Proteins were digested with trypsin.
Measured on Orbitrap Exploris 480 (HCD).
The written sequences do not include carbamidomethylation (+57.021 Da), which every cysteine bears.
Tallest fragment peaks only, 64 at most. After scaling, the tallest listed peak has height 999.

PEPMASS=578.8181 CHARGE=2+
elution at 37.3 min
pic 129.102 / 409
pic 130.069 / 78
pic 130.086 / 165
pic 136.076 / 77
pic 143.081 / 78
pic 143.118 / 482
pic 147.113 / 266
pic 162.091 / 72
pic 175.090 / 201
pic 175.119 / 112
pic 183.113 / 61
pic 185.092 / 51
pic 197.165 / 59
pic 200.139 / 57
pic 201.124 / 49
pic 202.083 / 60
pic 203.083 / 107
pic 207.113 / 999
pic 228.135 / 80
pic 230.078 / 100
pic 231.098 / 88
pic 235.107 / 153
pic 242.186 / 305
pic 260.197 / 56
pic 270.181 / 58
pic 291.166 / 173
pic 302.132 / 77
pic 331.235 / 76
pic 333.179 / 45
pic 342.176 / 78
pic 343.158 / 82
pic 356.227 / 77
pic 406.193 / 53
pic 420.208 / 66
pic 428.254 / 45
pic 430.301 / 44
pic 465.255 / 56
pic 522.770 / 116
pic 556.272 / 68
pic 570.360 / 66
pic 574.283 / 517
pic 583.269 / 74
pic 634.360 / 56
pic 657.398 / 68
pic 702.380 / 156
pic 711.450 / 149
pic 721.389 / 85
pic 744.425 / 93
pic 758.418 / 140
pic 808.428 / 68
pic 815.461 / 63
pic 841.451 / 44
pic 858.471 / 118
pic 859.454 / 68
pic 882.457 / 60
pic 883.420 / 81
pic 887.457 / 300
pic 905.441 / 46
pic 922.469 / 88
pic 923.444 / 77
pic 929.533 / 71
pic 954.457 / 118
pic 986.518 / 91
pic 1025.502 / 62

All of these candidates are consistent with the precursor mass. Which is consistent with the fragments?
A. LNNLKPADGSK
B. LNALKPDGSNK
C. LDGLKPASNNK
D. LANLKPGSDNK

Selected: A, LNNLKPADGSK. Matching the b and y ions to the spectrum gives 9 for A, 4 for B, 2 for C and 2 for D.

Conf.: 0.99
Labelled peaks:
m/z 574.283: y6
m/z 129.102: y1-H2O
m/z 147.113: y1
m/z 291.166: y3
m/z 130.086: y1-NH3
m/z 702.380: y7
m/z 228.135: b2
m/z 342.176: b3
m/z 356.227: internal NLK
m/z 556.272: y6-H2O
m/z 815.461: y8
m/z 200.139: a2
m/z 465.255: y9++
m/z 406.193: y4